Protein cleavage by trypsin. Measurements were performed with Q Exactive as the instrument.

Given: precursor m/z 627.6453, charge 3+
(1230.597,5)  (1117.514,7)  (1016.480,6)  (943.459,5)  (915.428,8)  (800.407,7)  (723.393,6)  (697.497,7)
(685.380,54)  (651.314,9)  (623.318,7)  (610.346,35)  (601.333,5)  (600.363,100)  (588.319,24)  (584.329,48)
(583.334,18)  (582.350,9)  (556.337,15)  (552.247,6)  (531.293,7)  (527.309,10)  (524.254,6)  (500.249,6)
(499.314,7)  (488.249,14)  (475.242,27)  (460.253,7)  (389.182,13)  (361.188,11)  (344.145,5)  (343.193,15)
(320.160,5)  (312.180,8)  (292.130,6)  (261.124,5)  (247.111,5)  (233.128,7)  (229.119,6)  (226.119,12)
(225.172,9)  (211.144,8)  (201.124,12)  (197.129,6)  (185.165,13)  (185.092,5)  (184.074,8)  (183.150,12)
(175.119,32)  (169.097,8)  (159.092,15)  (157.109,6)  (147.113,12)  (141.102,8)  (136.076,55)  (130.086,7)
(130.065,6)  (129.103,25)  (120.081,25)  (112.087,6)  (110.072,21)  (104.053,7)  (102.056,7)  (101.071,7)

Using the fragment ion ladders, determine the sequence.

The neutral mass is 1879.914 Da for the 3+ precursor at m/z 627.6453.

y ions read from the C-terminal end; the starting point is water plus a proton (19.018):
y1 175.119: +156.101 = R
y2 312.180: +137.061 = H
y3 475.242: +163.062 = Y
y4 588.319: +113.077 = L/I
y5 685.380: +97.061 = P
y6 800.407: +115.027 = D
y7 915.428: +115.021 = D
y8 1016.480: +101.052 = T
y9 1117.514: +101.034 = T
y10 1230.597: +113.083 = L/I
Remainder from the last y ion to MH+: 650.32 = an unread stretch

From a start of one proton (1.007), the b ions read from the N-terminal end:
b2 261.124: +260.117 = possibly L/I + M(+15.99), or P + Y
b ion 389.182: +128.058 = possibly Q, or A + G
b ion 552.247: +163.065 = Y
b ion 651.314: +99.067 = V

What the steps support is <260.117><128.058>YVLTTDDPLYHR; they leave the rest open. Mass does not tell L from I, so L stands for either.

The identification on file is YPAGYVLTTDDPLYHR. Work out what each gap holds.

Gap 260.117 -> YP (260.116)
Gap 128.058 -> AG (128.059)
Peptide mass: 1879.910 Da (calculated).

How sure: almost certain
Marked peaks: 110.072 is Imm-H, 112.087 is Imm-R-NH3, 136.076 is Imm-Y, 157.109 is y1-H2O, 175.119 is y1, 226.119 is int PAG, 233.128 is a2, 261.124 is b2, 292.130 is int AGY, 312.180 is y2, 320.160 is int GYV, 343.193 is y5²⁺, 361.188 is a4, 389.182 is b4, 475.242 is y3, 488.249 is int PAGYV, 524.254 is a5, 552.247 is b5, 588.319 is y4, 601.333 is int PAGYVL, 623.318 is a6, 651.314 is b6, 685.380 is y5, 800.407 is y6, 915.428 is y7, 1016.480 is y8, 1117.514 is y9, 1230.597 is y10